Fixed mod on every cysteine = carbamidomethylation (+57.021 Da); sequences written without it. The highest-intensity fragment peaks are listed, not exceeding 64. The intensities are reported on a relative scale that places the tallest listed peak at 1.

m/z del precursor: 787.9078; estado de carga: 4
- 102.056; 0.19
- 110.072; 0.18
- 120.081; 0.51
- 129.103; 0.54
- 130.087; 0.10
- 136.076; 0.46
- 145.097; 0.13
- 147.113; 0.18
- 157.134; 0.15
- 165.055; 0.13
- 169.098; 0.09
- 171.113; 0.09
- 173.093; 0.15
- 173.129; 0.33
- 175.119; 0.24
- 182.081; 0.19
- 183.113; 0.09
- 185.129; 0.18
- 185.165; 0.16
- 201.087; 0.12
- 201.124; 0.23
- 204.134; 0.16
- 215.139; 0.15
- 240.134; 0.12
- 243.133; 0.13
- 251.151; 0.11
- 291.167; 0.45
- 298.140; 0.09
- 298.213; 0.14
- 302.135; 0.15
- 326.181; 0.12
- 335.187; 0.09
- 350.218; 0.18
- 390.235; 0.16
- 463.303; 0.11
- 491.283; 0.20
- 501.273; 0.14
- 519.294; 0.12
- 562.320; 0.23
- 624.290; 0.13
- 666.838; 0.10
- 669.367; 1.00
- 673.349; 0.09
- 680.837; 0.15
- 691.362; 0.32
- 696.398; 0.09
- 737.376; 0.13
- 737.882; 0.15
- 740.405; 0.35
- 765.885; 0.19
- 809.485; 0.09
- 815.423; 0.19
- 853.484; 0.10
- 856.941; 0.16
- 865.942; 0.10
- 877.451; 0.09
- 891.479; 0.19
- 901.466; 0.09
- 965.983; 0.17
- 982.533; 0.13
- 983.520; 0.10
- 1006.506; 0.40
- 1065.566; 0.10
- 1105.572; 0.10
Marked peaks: y1-H2O = 129.103 | Y immonium = 136.076 | y3 = 291.167 | y10 = 1006.506 | internal VT-CO = 173.129 | y7 = 691.362 | y6 = 562.320 | internal VT = 201.124 | y5 = 491.283 | E immonium = 102.056 | b13²⁺ = 765.885 | b14²⁺ = 815.423 | y9 = 891.479 | y1 = 147.113 | H immonium = 110.072 | b17²⁺ = 965.983 | y4 = 390.235 | y2 = 204.134 | b15-H2O²⁺ = 856.941 | internal TA = 173.093 | b12²⁺ 13C = 737.882 | internal TAE = 302.135 | internal EL-CO = 215.139 | b11²⁺ = 680.837 | b10²⁺ = 624.290 | internal EL = 243.133 | internal TA-CO = 145.097 | b12²⁺ = 737.376 | b4 = 519.294 | internal AE = 201.087 | b15²⁺ = 865.942 | y11 = 1105.572 | y1-NH3 = 130.087 | b16²⁺ = 901.466 | y25³⁺ = 877.451 | internal IG = 171.113 | y7-H2O = 673.349 | internal VT-H2O = 183.113
Proposed peptide: YNKIQADYHNLIGVTAELVDSLEATVSGK [99%]
Theoretical neutral mass: 3147.6088 Da
Precursor error: -2.1 ppm
Bonds covered: 19 of 28
Source protein: LisH domain-containing protein ARMC9 (ARMC9, Q7Z3E5)
Residues: 231-259
Protein's organism: Homo sapiens
Measured neutral mass: 3147.602 Da
Order not fixed by the main ion series: Y1-I4, Q5-N10, S21-L22

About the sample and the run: The sample comes from Homo sapiens. Recorded for this sample: material: primary fibroblasts; treatment: interleukin 1-beta; extract: cytoplasmic fraction; method: Q Exactive, data-dependent, label-free. Peptides were produced with trypsin as the protease. Peptide fragmentation: HCD.